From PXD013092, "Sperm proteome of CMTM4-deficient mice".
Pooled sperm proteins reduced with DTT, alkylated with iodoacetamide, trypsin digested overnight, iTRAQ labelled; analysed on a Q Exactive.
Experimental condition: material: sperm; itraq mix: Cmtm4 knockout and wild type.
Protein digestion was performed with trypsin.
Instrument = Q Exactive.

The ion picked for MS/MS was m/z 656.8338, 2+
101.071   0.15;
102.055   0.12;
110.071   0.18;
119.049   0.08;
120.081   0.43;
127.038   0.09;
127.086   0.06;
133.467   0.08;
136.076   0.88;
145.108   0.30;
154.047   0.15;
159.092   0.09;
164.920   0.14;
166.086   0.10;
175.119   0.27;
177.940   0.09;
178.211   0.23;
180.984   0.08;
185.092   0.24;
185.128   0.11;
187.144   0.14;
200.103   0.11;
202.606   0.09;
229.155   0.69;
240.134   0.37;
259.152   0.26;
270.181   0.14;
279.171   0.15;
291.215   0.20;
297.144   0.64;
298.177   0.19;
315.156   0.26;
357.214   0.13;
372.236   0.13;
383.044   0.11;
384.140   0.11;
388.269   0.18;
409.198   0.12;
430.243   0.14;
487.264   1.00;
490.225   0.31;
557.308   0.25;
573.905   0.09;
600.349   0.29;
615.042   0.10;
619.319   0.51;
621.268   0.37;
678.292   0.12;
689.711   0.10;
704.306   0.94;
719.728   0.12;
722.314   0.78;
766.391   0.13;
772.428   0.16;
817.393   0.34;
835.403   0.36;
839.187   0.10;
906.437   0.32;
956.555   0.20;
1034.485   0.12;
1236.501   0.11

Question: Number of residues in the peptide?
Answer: The peptide is 10 residues long.

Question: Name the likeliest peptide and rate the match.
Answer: (itraq4)-SEEMTLAQLF (confident, 99%)

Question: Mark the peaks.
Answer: Imm-Q (101.071) | Imm-E (102.055) | Imm-F (120.081) | intact tag (145.108) | y1 (166.086) | y2 (279.171) | b3 (490.225) | b4 (621.268) | b5-H2O (704.306) | b5 (722.314) | b6-H2O (817.393) | b6 (835.403) | b7 (906.437) | b8 (1034.485)